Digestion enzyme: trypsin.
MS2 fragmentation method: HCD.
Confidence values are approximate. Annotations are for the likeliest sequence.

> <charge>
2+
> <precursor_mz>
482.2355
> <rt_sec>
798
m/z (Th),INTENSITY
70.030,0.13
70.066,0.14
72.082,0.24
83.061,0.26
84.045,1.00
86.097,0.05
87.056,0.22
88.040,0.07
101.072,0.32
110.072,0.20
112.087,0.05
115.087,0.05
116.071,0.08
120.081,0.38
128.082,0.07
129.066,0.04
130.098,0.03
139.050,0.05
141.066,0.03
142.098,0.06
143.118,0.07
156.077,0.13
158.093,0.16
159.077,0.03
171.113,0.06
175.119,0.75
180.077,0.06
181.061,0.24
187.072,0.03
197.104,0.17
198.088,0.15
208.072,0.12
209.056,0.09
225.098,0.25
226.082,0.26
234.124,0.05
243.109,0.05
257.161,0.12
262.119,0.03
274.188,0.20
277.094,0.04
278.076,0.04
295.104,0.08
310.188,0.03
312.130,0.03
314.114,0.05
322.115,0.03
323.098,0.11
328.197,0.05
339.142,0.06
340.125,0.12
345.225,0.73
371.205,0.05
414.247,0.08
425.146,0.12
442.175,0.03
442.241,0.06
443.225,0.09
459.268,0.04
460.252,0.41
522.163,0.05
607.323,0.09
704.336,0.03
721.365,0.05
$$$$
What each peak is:
175.119,y1
274.188,y2
345.225,y3
460.252,y4
607.323,y5
721.365,y6
243.109,b2
158.093,y1-NH3
257.161,y2-NH3
328.197,y3-NH3
442.241,y4-H2O
443.225,y4-NH3
704.336,y6-NH3
225.098,b2-H2O
226.082,b2-NH3
339.142,b3-H2O
340.125,b3-NH3
101.072,a1
143.118,internal AV-CO
159.077,internal N[Deamidated]A-CO
171.113,internal AV
187.072,internal N[Deamidated]A
234.124,internal NF-CO
262.119,internal NF
72.082,imm. V
84.045,imm. Q-NH3
87.056,imm. N
112.087,imm. R-NH3
120.081,imm. F
Candidates, best first:
  QNNFN[Deamidated]AVR, confident
Mods: deamidation on N5; Molecular formula: C40H62N14O14; Precursor error: -0.6 ppm; Share of listed intensity explained: 67%; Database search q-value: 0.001